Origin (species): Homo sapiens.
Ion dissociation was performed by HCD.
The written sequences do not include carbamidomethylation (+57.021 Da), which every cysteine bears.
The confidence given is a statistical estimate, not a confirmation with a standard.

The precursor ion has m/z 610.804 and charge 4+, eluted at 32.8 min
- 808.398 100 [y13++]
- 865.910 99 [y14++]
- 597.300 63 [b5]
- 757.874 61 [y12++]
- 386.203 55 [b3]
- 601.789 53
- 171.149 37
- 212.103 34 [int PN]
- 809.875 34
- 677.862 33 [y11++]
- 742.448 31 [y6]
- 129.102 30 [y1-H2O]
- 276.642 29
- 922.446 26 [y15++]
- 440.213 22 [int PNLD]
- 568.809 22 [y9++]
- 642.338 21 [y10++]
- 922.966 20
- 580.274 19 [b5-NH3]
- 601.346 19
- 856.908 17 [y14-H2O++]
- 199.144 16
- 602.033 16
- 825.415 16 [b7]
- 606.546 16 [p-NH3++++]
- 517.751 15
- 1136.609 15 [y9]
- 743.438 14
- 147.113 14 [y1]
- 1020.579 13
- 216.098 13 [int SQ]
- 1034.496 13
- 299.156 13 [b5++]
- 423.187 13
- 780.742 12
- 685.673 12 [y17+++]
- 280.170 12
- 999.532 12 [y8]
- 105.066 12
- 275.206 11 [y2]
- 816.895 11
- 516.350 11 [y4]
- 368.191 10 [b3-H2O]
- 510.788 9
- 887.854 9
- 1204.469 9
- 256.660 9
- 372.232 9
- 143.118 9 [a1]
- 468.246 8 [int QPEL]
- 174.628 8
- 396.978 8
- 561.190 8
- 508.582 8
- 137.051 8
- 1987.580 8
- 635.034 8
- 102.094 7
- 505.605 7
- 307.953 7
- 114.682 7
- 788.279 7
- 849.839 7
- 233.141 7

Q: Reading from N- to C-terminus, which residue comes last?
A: Lysine (K).

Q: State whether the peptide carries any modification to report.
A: Yes, the peptide is modified: acetylation on the N-terminus.

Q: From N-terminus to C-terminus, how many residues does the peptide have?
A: It has 20 residues.

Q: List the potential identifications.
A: {"[+42.0106]-KSQPNLDTCAFHEQPELQKK": "confident"}

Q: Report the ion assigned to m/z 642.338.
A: m/z 642.338 is labelled y10++, which refers to the last 10 residues (FHEQPELQKK), charge 2+.

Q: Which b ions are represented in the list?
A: b3, b5 and b7.